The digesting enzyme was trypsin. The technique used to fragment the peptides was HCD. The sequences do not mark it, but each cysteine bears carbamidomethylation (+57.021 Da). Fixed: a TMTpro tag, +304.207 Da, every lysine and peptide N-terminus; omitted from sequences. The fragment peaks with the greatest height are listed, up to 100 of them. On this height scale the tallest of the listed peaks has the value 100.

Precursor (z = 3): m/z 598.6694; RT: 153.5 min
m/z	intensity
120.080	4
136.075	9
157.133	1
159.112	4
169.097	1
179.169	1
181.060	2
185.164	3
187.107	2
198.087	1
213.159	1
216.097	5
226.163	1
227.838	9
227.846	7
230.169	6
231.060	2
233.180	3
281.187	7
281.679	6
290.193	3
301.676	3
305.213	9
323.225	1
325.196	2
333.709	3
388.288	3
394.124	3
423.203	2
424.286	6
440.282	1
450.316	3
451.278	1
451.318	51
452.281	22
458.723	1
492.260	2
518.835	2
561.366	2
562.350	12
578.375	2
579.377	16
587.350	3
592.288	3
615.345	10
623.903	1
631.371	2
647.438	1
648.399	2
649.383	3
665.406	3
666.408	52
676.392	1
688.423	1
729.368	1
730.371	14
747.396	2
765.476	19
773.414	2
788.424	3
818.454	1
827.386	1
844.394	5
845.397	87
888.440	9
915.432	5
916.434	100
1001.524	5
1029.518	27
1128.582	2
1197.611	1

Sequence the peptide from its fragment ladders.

For the precursor at m/z 598.6694 in charge state 3+, the neutral mass is 1792.986 Da.

y ions in order from the C-terminus, measured from water plus a proton (19.018):
y1 451.318: +432.300 = K(+304.21)
y2 579.377: +128.059 = Q
y3 666.408: +87.031 = S
y4 765.476: +99.068 = V
Subtracting the last y ion from MH+: 1028.52 = a gap, not read here

b ladder as read from the N-terminus, with a proton (1.007) as the base:
b1 452.281: +451.274 = F with the terminal +304.21
b2 615.345: +163.064 = Y
b3 730.371: +115.026 = D
b4 845.397: +115.026 = D
b5 916.434: +71.037 = A
b6 1029.518: +113.084 = L/I
b7 1128.582: +99.064 = V
Spacing between the final b ion and MH+ minus water: 647.40 = a gap, not read here

Assigned peptide FYDDAIVSQK, theoretical mass 1792.986 Da. Telling L from I takes more than these masses.

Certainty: high, 99%
What each peak is:
mz,ion
451.318,y1 +K
226.163,y1²⁺
579.377,y2 +Q
290.193,y2²⁺
666.408,y3 +S
333.709,y3²⁺
765.476,y4 +V
452.281,b1 +F
615.345,b2 +Y
730.371,b3 +D
845.397,b4 +D
916.434,b5 +A
1029.518,b6 +I
1128.582,b7 +V
561.366,y2-H2O
562.350,y2-NH3
281.679,y2-NH3²⁺
648.399,y3-H2O
649.383,y3-NH3
325.196,y3-NH3²⁺
827.386,b4-H2O
1197.611,b8-H2O
424.286,a1
587.350,a2
888.440,a5
1001.524,a6
159.112,internal-VS-CO
169.097,internal-VS-H2O
185.164,internal-IV-CO
187.107,internal-VS
198.087,internal-SQ-H2O
213.159,internal-IV
216.097,internal-SQ
231.060,internal-DD
394.124,internal-YDD
120.080,immonium F
136.075,immonium Y
305.213,intact tag